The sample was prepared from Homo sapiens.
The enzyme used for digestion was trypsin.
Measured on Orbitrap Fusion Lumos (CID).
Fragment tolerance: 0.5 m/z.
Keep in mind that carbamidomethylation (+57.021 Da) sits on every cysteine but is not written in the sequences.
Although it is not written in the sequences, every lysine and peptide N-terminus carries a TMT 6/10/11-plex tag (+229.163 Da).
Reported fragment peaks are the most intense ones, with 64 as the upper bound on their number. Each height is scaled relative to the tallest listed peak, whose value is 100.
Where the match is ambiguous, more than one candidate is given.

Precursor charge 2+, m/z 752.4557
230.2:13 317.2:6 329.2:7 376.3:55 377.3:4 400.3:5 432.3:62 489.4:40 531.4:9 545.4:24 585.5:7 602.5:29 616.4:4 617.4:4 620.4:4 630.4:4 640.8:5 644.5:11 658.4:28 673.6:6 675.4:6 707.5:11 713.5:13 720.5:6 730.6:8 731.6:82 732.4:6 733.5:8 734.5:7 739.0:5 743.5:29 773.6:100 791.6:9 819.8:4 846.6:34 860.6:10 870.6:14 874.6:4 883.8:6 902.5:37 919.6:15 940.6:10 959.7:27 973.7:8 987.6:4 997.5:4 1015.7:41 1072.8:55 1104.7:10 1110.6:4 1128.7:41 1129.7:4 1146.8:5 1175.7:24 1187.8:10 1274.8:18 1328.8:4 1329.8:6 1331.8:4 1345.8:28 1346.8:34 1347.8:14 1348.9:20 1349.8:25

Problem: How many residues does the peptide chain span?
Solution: It contains 9 residues.

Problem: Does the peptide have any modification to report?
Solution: Modifications to report: none.

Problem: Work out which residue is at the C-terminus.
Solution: The residue is lysine (K).

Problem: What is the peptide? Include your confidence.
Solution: SDLLDELIK
Confidence: confident, 99%
Could also be: none

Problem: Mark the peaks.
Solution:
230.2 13 none
317.2 6 b1
329.2 7 none
376.3 55 y1
377.3 4 y1 13C
400.3 5 none
432.3 62 b2
489.4 40 y2
531.4 9 none
545.4 24 b3
585.5 7 none
602.5 29 y3
616.4 4 none
617.4 4 none
620.4 4 none
630.4 4 a4
640.8 5 none
644.5 11 none
658.4 28 b4
673.6 6 none
675.4 6 none
707.5 11 none
713.5 13 y4-H2O
720.5 6 none
730.6 8 none
731.6 82 y4
732.4 6 y4 13C
733.5 8 none
734.5 7 none
739.0 5 none
743.5 29 p-H2O++
773.6 100 b5
791.6 9 none
819.8 4 none
846.6 34 y5
860.6 10 none
870.6 14 none
874.6 4 a6
883.8 6 none
902.5 37 b6
919.6 15 none
940.6 10 none
959.7 27 y6
973.7 8 none
987.6 4 a7
997.5 4 b7-H2O
1015.7 41 b7
1072.8 55 y7
1104.7 10 none
1110.6 4 b8-H2O
1128.7 41 b8
1129.7 4 b8 13C
1146.8 5 none
1175.7 24 none
1187.8 10 y8
1274.8 18 none
1328.8 4 none
1329.8 6 none
1331.8 4 none
1345.8 28 none
1346.8 34 none
1347.8 14 none
1348.9 20 none
1349.8 25 none

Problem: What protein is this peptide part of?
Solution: Transcriptional regulator Kaiso (ZBTB33, Q86T24), residues 95 to 103.

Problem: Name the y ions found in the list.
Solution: y1, y2, y3, y4, y5, y6, y7 and y8.

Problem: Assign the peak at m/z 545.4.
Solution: For m/z 545.4, the assignment is b3: the first 3 residues (SDL), charge 1+.

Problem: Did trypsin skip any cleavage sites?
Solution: Zero.